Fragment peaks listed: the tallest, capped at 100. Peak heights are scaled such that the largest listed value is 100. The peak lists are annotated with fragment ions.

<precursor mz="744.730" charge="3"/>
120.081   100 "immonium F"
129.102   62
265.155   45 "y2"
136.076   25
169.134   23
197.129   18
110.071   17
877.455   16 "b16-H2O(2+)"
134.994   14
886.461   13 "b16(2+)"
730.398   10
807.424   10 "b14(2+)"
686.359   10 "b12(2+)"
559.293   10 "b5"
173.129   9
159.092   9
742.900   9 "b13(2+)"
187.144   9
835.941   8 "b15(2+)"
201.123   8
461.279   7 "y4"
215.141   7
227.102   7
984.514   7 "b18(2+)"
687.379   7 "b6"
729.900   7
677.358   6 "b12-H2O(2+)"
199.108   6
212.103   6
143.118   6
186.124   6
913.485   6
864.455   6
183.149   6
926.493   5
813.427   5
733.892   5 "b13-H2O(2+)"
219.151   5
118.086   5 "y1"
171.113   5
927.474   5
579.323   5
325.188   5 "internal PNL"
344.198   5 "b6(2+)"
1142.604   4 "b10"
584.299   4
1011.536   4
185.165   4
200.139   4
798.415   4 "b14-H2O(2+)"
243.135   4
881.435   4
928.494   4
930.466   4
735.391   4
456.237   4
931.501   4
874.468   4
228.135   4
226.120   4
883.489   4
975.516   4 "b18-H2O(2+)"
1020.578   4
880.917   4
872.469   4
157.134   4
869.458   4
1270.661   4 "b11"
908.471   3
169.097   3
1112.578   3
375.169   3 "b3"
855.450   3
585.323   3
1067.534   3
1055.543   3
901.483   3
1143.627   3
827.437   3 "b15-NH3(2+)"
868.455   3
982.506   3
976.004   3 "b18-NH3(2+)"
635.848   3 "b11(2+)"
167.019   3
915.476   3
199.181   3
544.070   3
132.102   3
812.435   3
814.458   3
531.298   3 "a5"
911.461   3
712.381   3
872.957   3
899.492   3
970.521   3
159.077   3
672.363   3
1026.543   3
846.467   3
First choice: MKDAIKPNLMQTLEGTPVFV - 99%
Mods: none | Calculated mass: 2231.1694 Da | Explained intensity: 39% | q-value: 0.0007 | Precursor neutral mass: 2231.168 Da | Order not shown by the fragments: M1-D3, A4-I5, P7-M10, P17-V18

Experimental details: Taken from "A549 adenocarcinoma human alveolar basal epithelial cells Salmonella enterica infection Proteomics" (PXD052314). The study covers Escherichia coli and Homo sapiens. Sample details: strain: A549; material: cells. Protease: none. How were the spectra acquired? On Orbitrap Exploris 480, using HCD.